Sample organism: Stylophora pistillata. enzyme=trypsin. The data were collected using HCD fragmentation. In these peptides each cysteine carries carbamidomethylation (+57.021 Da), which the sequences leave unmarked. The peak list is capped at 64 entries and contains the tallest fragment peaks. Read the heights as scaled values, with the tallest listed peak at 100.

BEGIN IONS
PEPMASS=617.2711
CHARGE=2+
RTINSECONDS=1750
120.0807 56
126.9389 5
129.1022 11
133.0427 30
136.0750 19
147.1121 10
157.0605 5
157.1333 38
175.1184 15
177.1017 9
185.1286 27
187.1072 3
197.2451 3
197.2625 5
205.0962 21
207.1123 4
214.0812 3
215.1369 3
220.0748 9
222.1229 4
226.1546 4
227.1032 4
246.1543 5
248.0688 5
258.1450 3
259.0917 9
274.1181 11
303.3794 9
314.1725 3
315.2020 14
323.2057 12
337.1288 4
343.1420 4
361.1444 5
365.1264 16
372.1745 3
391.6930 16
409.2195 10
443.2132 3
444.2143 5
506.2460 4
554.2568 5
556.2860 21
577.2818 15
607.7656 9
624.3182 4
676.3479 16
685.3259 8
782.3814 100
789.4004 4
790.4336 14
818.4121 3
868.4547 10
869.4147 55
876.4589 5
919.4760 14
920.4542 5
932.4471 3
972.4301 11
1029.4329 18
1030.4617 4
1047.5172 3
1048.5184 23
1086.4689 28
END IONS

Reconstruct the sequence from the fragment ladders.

Neutral mass 1232.528 Da (precursor m/z 617.2711, 2+).

y ladder (C-terminus first), start = water + proton (19.018):
y1 175.1184: +156.1006 = R
y2 246.1543: +71.0359 = A
y3 409.2195: +163.0652 = Y
y4 556.2860: +147.0665 = F
y5 685.3259: +129.0399 = E
y6 782.3814: +97.0555 = P
y7 869.4147: +87.0333 = S
y8 1029.4329: +160.0182 = C(+57.02)
y9 1086.4689: +57.0360 = G
Last y ion to whole peptide (MH+): 147.07 = F

b-ion series, N-terminus onward, starting at 1.007 (a proton):
b2 205.0962: +204.0889 = a gap that could be F + G
b3 365.1264: +160.0302 = C(+57.02)

FGCSPEFYAR matches; calculated mass 1232.528 Da.

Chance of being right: 0.99
Annotation:
120.0807	F immonium
133.0427	C(cam) immonium
136.0750	Y immonium
175.1184	y1
177.1017	a2
205.0962	b2
220.0748	int CS-CO
227.1032	int PE
246.1543	y2
248.0688	int CS
337.1288	a3
365.1264	b3
391.6930	y6²⁺
409.2195	y3
556.2860	y4
685.3259	y5
782.3814	y6
869.4147	y7
1029.4329	y8
1086.4689	y9